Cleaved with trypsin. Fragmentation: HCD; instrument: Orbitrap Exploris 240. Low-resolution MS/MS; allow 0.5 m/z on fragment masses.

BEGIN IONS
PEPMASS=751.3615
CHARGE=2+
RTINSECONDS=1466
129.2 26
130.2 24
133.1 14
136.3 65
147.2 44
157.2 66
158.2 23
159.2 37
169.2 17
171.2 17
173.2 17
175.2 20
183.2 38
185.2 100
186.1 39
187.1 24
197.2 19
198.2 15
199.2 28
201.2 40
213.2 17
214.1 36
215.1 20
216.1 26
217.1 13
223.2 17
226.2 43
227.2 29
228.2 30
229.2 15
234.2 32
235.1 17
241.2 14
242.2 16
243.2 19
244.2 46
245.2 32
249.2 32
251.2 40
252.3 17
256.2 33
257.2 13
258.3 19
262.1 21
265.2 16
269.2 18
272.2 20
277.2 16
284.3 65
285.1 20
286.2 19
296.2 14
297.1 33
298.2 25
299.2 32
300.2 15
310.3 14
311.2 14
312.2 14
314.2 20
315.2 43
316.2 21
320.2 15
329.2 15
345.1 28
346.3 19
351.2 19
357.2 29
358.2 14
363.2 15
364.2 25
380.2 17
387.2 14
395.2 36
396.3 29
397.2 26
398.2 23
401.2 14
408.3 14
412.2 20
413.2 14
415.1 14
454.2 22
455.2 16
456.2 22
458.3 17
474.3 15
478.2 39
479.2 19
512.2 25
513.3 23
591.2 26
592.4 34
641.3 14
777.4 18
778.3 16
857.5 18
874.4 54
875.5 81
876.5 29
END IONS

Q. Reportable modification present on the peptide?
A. No.

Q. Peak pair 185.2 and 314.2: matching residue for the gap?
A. With a residue mass of 129.0, glutamate (E) matches the gap of 129.0.

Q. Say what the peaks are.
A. y1 = 147.2 | y2 = 234.2 | y3 = 363.2 | y4 = 478.2 | y6 = 777.4 | y7 = 874.4 | b2 = 185.2 | b3 = 314.2 | y2-H2O = 216.1 | b3-H2O = 296.2 | a2 = 157.2 | imm W = 159.2

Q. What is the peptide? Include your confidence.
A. LAENAEPWIDESK
Match confidence: 0.99

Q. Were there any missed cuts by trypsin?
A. Count: 0.

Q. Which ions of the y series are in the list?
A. y1, y2, y3, y4, y6 and y7.

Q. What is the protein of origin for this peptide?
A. Glycosyltransferase 25 family member (LOC413713, A0A7M7LSN3), residues 451 to 463.